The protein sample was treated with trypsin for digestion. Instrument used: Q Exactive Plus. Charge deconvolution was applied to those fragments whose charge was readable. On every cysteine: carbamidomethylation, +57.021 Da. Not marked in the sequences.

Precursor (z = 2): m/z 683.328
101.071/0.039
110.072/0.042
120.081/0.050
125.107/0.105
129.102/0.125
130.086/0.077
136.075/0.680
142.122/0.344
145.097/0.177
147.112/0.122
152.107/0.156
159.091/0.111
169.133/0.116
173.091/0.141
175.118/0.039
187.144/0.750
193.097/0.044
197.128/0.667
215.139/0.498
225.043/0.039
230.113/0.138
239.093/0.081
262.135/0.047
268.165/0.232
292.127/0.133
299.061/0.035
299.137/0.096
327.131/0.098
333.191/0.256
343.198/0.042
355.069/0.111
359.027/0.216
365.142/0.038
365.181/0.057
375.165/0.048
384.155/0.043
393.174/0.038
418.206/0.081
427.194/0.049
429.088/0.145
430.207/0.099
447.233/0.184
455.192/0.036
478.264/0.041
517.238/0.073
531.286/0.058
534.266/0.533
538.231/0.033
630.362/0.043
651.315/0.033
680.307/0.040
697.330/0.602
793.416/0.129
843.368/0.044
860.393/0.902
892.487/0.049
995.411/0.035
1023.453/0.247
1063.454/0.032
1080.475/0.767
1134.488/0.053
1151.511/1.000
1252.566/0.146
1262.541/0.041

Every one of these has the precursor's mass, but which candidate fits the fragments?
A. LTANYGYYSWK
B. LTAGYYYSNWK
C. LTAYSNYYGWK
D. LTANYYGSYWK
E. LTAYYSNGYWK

B = LTAGYYYSNWK. Matched fragment ions of the b and y series: 6 for A, 12 for B, 6 for C, 6 for D and 6 for E.

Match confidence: confident, 99%
Peak assignments: y1-H2O+ (129.102); y1-NH3+ (130.086); imm(Y) (136.075); int(TA-CO) (145.097); y1+ (147.112); imm(W) (159.091); int(TA) (173.091); a2+ (187.144); b2-H2O+ (197.128); b2+ (215.139); int(TAG) (230.113); b3-H2O+ (268.165); int(AGY) (292.127); int(YY-CO) (299.137); int(YY) (327.131); y2+ (333.191); b4+ (343.198); int(YSN) (365.142); int(GYY) (384.155); int(TAGY) (393.174); y3-NH3+ (430.207); y3+ (447.233); int(AGYY) (455.192); y4-NH3+ (517.238); y4+ (534.266); b6-H2O+ (651.315); y5-NH3+ (680.307); y5+ (697.330); y6-NH3+ (843.368); y6+ (860.393); y7+ (1023.453); y8-NH3+ (1063.454); y8+ (1080.475); y9-NH3+ (1134.488); y9+ (1151.511); y10+ (1252.566)